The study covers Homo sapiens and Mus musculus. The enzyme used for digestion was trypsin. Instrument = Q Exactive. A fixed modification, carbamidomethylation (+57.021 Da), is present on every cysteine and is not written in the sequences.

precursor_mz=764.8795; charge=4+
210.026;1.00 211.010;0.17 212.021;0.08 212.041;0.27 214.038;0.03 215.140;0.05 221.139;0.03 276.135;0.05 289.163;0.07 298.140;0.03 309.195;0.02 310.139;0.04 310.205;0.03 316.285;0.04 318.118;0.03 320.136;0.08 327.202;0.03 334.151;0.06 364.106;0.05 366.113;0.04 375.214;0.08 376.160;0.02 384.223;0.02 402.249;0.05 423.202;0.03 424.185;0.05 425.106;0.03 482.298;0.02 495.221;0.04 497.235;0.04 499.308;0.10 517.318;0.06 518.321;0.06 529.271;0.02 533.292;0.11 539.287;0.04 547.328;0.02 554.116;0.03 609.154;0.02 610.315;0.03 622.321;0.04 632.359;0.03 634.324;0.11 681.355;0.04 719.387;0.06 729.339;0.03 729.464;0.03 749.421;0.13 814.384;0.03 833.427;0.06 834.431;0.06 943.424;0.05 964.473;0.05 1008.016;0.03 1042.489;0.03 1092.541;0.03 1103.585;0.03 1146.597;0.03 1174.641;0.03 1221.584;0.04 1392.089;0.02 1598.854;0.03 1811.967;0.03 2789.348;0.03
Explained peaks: {"y3 +GGR": 289.163, "y4 +L": 402.249, "y5 +M": 533.292, "y6 +V": 632.359, "y7 +S": 719.387, "y8 +N": 833.427, "y9 +M": 964.473, "y10 +Q": 1092.541, "y11 +E": 1221.584, "y19 2+": 1008.016, "b3 +GFA": 276.135, "b4 +F": 423.202, "b7 +VEY": 814.384, "b8 +E": 943.424, "b9 +V": 1042.489, "y8 M+1": 834.431}
Peptide call: GFAFVEYEVPEAAQLALEQMNSVMLGGR
P(correct): 99%
Modifications: none
Molecular formula: C136H210N34O42S2
Precursor mass error: +3.5 ppm
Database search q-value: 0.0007
Observed mass: 3055.489 Da
Order not shown by the fragments: G1-A3, V5-Y7, P10-L17, G26-R28